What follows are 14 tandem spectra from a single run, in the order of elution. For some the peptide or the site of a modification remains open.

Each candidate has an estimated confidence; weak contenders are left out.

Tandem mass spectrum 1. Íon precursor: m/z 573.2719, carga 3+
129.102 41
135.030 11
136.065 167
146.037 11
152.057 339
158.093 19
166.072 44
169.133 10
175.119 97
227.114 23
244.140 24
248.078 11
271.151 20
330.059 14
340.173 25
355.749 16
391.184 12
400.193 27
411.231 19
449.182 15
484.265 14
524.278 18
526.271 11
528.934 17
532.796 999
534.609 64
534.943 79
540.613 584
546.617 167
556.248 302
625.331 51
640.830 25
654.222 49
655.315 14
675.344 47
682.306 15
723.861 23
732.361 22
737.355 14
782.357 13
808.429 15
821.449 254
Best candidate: RNS(+79.97)TDSRPVSVTYR
Est. probability: 0.98
Modifications: phosphorylation on S3 | Calculated mass: 1716.7945 Da | Taxon: Homo sapiens
Fragment ions:
* 532.796 = y9^2+
* 540.613 = prec-H3PO4^3+
* 556.248 = b5-H3PO4
* 821.449 = y7
* 175.119 = y1
* 625.331 = y5
* 654.222 = b5
* 675.344 = y12-H3PO4^2+
* 400.193 = b7-H3PO4^2+
* 640.830 = y11^2+
* 340.173 = b3-H3PO4
* 244.140 = int. SR
* 732.361 = y13-H3PO4^2+
* 271.151 = b2
* 158.093 = y1-NH3
* 411.231 = y7^2+
* 524.278 = y9-NH3^2+
* 449.182 = b7^2+
* 682.306 = b12-NH3^2+

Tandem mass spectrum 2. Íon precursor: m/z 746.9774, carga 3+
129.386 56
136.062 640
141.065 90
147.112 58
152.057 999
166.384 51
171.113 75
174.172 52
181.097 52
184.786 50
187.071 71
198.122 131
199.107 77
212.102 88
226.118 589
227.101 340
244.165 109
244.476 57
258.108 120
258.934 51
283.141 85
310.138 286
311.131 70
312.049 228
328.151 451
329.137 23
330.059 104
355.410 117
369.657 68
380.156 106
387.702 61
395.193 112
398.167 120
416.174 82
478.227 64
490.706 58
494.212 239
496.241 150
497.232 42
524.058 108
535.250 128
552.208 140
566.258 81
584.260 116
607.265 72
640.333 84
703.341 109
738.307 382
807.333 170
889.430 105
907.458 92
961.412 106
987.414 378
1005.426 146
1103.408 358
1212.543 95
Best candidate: EGAASPAPETPQPTS(+79.97)PETS(+79.97)PK
Est. probability: 0.80
Other possibilities: EGAASPAPETPQPTS(+79.97)PET(+79.97)SPK [0.10]
These differ only in where the modification sits.
Taxon: Homo sapiens
Fragment ions for the first candidate:
* 328.151 = int. PET
* 738.307 = y6
* 1103.408 = y9
* 310.138 = int. PET-H2O
* 807.333 = y7-H3PO4
* 496.241 = int. PAPET
* 1005.426 = y9-H3PO4
* 552.208 = y9^2+
* 258.108 = b3
* 398.167 = b5-H2O
* 584.260 = b7
* 395.193 = int. PAPE
* 244.165 = y2
* 640.333 = y6-H3PO4
* 416.174 = b5
* 566.258 = b7-H2O
* 187.071 = b2
* 311.131 = b4-H2O
* 369.657 = y6^2+
* 147.112 = y1

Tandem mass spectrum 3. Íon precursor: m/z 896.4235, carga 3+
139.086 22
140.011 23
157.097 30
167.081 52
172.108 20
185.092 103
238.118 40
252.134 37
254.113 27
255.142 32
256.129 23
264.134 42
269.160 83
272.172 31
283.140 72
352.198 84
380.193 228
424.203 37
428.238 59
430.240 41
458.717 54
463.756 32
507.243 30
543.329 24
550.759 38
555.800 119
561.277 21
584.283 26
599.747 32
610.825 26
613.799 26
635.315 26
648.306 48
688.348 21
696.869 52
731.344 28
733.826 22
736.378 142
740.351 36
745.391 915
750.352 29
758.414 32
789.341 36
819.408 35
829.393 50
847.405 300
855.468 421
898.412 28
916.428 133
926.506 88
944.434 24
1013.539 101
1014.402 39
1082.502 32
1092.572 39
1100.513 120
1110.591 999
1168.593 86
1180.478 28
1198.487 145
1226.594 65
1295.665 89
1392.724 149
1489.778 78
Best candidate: SPS(+79.97)PPTQHTGQPPGQPSAPSQLSAPR
Est. probability: 0.65
Other possibilities: S(+79.97)PSPPTQHTGQPPGQPSAPSQLSAPR [0.30]
These differ only in where the modification sits.
Taxon: Homo sapiens
Fragment ions for the first candidate:
* 1110.591 = y11
* 745.391 = y15^2+
* 855.468 = y8
* 380.193 = int. GQPP
* 1392.724 = y14
* 1198.487 = b11
* 1100.513 = b11-H3PO4
* 555.800 = y11^2+
* 185.092 = b2
* 1013.539 = y10
* 1295.665 = y13
* 926.506 = y9
* 1168.593 = y23^2+
* 1489.778 = y15
* 283.140 = int. GQP
* 428.238 = y8^2+
* 696.869 = y14^2+
* 167.081 = b2-H2O
* 430.240 = y4
* 238.118 = int. PSA-H2O
* 1092.572 = y11-H2O
* 550.759 = b11-H3PO4^2+
* 252.134 = int. PPG
* 740.351 = b15-H3PO4^2+
* 789.341 = b15^2+
* 599.747 = b11^2+
* 255.142 = y2-NH3
* 758.414 = y7
* 463.756 = y9^2+
* 272.172 = y2
* 157.097 = a2
* 1180.478 = b11-H2O
* 254.113 = b3-H3PO4
* 610.825 = y12-H2O^2+
* 543.329 = y5
* 256.129 = int. PSA
* 688.348 = y14-NH3^2+
* 561.277 = int. PPTQH
* 172.108 = y3^2+

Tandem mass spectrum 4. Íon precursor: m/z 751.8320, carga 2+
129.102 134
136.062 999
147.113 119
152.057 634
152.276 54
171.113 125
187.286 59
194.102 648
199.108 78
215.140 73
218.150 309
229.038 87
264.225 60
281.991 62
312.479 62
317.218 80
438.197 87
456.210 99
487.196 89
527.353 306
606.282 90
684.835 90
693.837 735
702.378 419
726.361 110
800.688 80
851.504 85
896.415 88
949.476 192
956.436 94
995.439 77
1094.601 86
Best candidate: TPTSS(+79.97)PASS(+79.97)PLVAK
Est. probability: 0.40
Other possibilities: TPTS(+79.97)SPASS(+79.97)PLVAK [0.15]; T(+79.97)PTSSPASS(+79.97)PLVAK [0.10]; TPTSS(+79.97)PAS(+79.97)SPLVAK [0.10]
These differ only in where the modification sits.
Fragment ions for the first candidate:
* 218.150 = y2
* 527.353 = y5
* 949.476 = y9
* 129.102 = y1-H2O
* 171.113 = a2
* 147.113 = y1
* 456.210 = b5-H3PO4
* 851.504 = y9-H3PO4
* 317.218 = y3
* 199.108 = b2

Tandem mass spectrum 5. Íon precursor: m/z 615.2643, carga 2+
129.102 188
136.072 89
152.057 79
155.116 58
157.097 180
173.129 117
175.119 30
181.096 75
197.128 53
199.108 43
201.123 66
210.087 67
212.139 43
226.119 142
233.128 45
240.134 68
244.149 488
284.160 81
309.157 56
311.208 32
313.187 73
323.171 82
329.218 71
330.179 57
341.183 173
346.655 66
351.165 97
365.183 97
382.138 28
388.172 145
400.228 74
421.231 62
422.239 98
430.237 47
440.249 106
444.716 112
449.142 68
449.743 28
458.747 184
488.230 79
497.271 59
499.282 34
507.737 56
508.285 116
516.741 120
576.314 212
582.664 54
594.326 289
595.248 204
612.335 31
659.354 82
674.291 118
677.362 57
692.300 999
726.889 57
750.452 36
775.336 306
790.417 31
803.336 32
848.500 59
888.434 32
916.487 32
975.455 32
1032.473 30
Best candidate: VGSLT(+79.97)PPSS(+79.97)PK
Est. probability: 0.95
Other possibilities: VGSLT(+79.97)PPS(+79.97)SPK [0.05]
These differ only in where the modification sits.
Modifications: phosphorylation on T5 and phosphorylation on S9 | Calculated mass: 1228.5142 Da | Taxon: Homo sapiens
Fragment ions for the first candidate:
* 692.300 = y6
* 775.336 = y7-H3PO4
* 594.326 = y6-H3PO4
* 595.248 = y5
* 129.102 = a2
* 157.097 = b2
* 388.172 = y7-H3PO4^2+
* 226.119 = b3-H2O
* 516.741 = y10-H3PO4^2+
* 674.291 = y6-H2O
* 173.129 = int. SL-CO
* 444.716 = y8-H3PO4^2+
* 440.249 = b5-H3PO4
* 488.230 = y9-H3PO4^2+
* 313.187 = y3-H3PO4
* 449.142 = int. PPSS(+79.97)
* 346.655 = y6^2+
* 201.123 = int. SL
* 497.271 = y5-H3PO4
* 975.455 = y9-H3PO4
* 888.434 = y8-H3PO4
* 1032.473 = y10-H3PO4
* 382.138 = int. SLT(+79.97)

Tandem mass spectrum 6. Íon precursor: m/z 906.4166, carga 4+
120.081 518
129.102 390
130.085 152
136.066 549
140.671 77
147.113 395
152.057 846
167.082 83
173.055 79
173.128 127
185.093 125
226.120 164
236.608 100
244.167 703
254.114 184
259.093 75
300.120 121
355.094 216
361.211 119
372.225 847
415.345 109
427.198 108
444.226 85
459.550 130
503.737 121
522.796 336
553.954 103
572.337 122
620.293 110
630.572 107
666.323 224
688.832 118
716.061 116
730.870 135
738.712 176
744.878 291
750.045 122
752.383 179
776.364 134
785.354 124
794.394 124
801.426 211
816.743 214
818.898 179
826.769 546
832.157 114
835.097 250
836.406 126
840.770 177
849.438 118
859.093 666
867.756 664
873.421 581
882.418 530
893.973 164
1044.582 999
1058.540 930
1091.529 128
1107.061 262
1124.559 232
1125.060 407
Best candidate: SPS(+79.97)PSKNDSFFTPDSNHNSLSQSTTGHLSLPQK
Est. probability: 0.55
Other possibilities: S(+79.97)PSPSKNDSFFTPDSNHNSLSQSTTGHLSLPQK [0.20]
These differ only in where the modification sits.
Fragment ions for the first candidate:
* 372.225 = y3
* 120.081 = imm(F)
* 1125.060 = y21^2+ isotope
* 147.113 = y1
* 129.102 = y1-H2O
* 1124.559 = y21^2+
* 254.114 = b3-H3PO4
* 130.085 = y1-NH3
* 185.093 = b2
* 572.337 = y5
* 750.045 = y21^3+
* 361.211 = y10^3+
* 849.438 = y16^2+
* 167.082 = b2-H2O

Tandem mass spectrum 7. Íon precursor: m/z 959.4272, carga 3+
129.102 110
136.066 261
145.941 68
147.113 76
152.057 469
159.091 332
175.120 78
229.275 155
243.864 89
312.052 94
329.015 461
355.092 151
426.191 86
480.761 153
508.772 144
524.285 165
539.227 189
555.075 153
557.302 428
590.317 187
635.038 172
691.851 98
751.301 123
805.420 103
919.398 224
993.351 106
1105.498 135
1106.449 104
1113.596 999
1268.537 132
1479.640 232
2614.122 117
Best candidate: DASQHPDPAWYQT(+79.97)WPGPGSKPSASTK
Est. probability: 0.90
Modifications: phosphorylation on T13 | Calculated mass: 2875.2603 Da | Taxon: Homo sapiens
Fragment ions:
* 1113.596 = y12
* 557.302 = y12^2+
* 159.091 = imm(W)
* 1479.640 = b13-H3PO4
* 919.398 = b9
* 539.227 = b5
* 590.317 = y6
* 524.285 = int. PGPGSK
* 508.772 = y11^2+
* 1268.537 = b11
* 751.301 = b7
* 129.102 = y1-H2O
* 691.851 = y14-H3PO4^2+
* 147.113 = y1

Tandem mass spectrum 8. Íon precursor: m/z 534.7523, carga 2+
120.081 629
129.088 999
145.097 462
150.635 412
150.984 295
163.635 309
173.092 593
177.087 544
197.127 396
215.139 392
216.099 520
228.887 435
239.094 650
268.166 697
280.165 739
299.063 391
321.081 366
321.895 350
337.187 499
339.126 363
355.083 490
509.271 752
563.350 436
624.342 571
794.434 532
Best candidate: ATLTAS(+79.97)PLGAS
Est. probability: 0.85
Modifications: phosphorylation on S6 | Calculated mass: 1067.4900 Da | Taxon: Homo sapiens
Fragment ions:
* 268.166 = b3-H2O
* 173.092 = b2
* 624.342 = b7-H3PO4
* 177.087 = y2
* 794.434 = b9-H3PO4
* 216.099 = y3-H2O
* 145.097 = a2

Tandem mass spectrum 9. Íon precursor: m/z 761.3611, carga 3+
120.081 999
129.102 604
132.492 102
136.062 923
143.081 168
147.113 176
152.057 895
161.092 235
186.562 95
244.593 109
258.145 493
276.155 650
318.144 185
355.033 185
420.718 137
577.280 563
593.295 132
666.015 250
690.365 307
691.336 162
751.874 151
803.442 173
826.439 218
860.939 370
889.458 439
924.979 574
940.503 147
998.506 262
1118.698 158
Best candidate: STFAGS(+79.97)PERESIHILSVDEK
Est. probability: 0.95
Modifications: phosphorylation on S6 | Calculated mass: 2281.0628 Da | Taxon: Homo sapiens
Fragment ions:
* 120.081 = imm(F)
* 276.155 = y2
* 129.102 = y1-H2O
* 924.979 = y17-H3PO4^2+
* 577.280 = y5
* 258.145 = y2-H2O
* 889.458 = y16-H3PO4^2+
* 860.939 = y15-H3PO4^2+
* 690.365 = y6
* 998.506 = y18-H3PO4^2+
* 161.092 = a2
* 826.439 = y14^2+
* 318.144 = b3-H2O
* 147.113 = y1
* 803.442 = y7
* 691.336 = b13-H3PO4^2+
* 940.503 = y8

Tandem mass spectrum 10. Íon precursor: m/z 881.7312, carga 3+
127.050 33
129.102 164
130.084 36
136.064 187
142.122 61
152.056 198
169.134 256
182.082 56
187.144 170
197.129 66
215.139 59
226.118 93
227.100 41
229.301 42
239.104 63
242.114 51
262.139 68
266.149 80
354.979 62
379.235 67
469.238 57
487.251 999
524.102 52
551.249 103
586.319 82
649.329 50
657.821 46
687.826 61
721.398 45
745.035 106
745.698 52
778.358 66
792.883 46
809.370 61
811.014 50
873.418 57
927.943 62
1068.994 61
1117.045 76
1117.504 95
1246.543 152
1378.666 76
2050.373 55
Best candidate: LTPVS(+79.97)LSNS(+79.97)PIKGADC(+57.02)QEVPQDK
Est. probability: 0.60
Other possibilities: LTPVS(+79.97)LS(+79.97)NSPIKGADC(+57.02)QEVPQDK [0.15]; LTPVSLS(+79.97)NS(+79.97)PIKGADC(+57.02)QEVPQDK [0.10]; LT(+79.97)PVSLSNS(+79.97)PIKGADC(+57.02)QEVPQDK [0.05]
These differ only in where the modification sits.
Taxon: Homo sapiens
Fragment ions for the first candidate:
* 487.251 = y4
* 187.144 = a2
* 129.102 = y1-H2O
* 1246.543 = y11
* 1117.504 = y20-H3PO4^2+
* 226.118 = int. PQ
* 586.319 = y5
* 262.139 = y2
* 197.129 = b2-H2O
* 927.943 = y17-H3PO4^2+
* 687.826 = y12^2+
* 215.139 = b2
* 469.238 = y4-H2O
* 792.883 = y14^2+
* 130.084 = y1-NH3

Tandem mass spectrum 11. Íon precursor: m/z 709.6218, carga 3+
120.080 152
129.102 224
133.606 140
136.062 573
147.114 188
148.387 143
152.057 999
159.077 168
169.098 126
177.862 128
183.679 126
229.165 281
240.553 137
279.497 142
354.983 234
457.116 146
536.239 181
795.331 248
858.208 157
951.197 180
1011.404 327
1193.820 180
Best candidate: SATLS(+79.97)STESTASEMQEEMK
Est. probability: 0.20
Other possibilities: SATLSSTES(+79.97)TASEMQEEMK [0.20]; SATLSS(+79.97)TESTASEMQEEMK [0.15]; SAT(+79.97)LSSTESTASEMQEEMK [0.15]
These differ only in where the modification sits.
Fragment ions for the first candidate:
* 1011.404 = y8
* 795.331 = y6
* 129.102 = y1-H2O
* 147.114 = y1
* 536.239 = y4
* 159.077 = b2

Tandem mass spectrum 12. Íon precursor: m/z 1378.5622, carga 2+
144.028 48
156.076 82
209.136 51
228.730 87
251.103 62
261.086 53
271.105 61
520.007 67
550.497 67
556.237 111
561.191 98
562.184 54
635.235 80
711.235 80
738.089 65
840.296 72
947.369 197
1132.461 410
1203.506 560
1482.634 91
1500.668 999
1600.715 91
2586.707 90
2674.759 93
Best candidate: DYEDGMEVDTTPTVAGQFEDADVDH
Est. probability: 0.90
Modifications: none | Calculated mass: 2755.1079 Da | Taxon: Homo sapiens
Fragment ions:
* 1500.668 = y14
* 1203.506 = y11
* 1132.461 = y10
* 947.369 = y8
* 556.237 = y5
* 1482.634 = y14-H2O
* 156.076 = y1
* 711.235 = b6
* 251.103 = a2
* 271.105 = y2
* 562.184 = b5-H2O
* 261.086 = b2-H2O

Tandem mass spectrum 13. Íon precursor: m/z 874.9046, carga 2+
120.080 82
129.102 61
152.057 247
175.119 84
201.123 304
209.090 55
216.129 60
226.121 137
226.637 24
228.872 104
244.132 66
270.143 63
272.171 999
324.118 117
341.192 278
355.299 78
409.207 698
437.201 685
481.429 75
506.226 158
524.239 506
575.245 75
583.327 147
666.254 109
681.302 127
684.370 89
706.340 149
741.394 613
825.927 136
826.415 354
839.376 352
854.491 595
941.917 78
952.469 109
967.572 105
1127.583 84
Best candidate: (-17.03)-QPDISC(+57.02)ILGTGGKS(+79.97)PR
Est. probability: 0.99
Modifications: cyclisation to pyroglutamate on the N-terminus, carbamidomethylation on C6 and phosphorylation on S14 | Calculated mass: 1747.7964 Da | Taxon: Homo sapiens
Fragment ions:
* 272.171 = y2
* 409.207 = a4
* 437.201 = b4
* 741.394 = y8-H3PO4
* 854.491 = y9-H3PO4
* 524.239 = b5
* 839.376 = y8
* 201.123 = int. IS
* 341.192 = y3-H3PO4
* 506.226 = b5-H2O
* 583.327 = y6-H3PO4
* 825.927 = prec-H3PO4^2+
* 681.302 = y6
* 324.118 = b3
* 666.254 = b6-H2O
* 952.469 = y9
* 967.572 = y10-H3PO4
* 684.370 = y7-H3PO4
* 175.119 = y1
* 1127.583 = y11-H3PO4
* 209.090 = b2

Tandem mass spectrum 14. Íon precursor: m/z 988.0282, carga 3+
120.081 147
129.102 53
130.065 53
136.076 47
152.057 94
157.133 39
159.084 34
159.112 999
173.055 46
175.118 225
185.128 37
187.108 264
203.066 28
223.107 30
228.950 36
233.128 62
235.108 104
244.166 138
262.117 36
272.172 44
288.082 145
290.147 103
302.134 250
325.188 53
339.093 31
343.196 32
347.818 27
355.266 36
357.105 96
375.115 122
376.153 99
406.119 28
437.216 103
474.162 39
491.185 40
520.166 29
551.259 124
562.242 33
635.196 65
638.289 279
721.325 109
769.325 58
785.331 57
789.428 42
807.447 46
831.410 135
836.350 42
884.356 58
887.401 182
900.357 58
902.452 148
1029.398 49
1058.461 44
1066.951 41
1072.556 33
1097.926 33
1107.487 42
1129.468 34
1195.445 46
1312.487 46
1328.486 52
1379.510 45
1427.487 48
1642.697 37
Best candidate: DGDSYDPY(+79.97)DFSDTEEEMPQVHT(+79.97)PK
Est. probability: 0.20
Other possibilities: DGDSYDPYDFS(+79.97)DTEEEMPQVHT(+79.97)PK [0.15]; DGDSYDPYDFSDT(+79.97)EEEMPQVHT(+79.97)PK [0.15]
These differ only in where the modification sits.
Fragment ions for the first candidate:
* 120.081 = imm(F)
* 288.082 = b3
* 244.166 = y2
* 375.115 = b4
* 357.105 = b4-H2O
* 635.196 = b6-H2O
* 129.102 = y1-H2O
* 136.076 = imm(Y)
* 173.055 = b2
* 1129.468 = y9-NH3
* 562.242 = y4
* 520.166 = b5-H2O

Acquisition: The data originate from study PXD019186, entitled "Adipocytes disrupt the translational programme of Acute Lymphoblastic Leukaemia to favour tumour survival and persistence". The analysed material came from Homo sapiens. Experimental condition: strain: Nalm-6; material: leukaemia cells isolated from co-culture; health: acute lymphoblastic leukaemia; medium: RPMI 1640 with 10% FBS; extract: phosphopeptides (TiO2 enrichment). Protease used: trypsin. Acquisition was done on Q Exactive.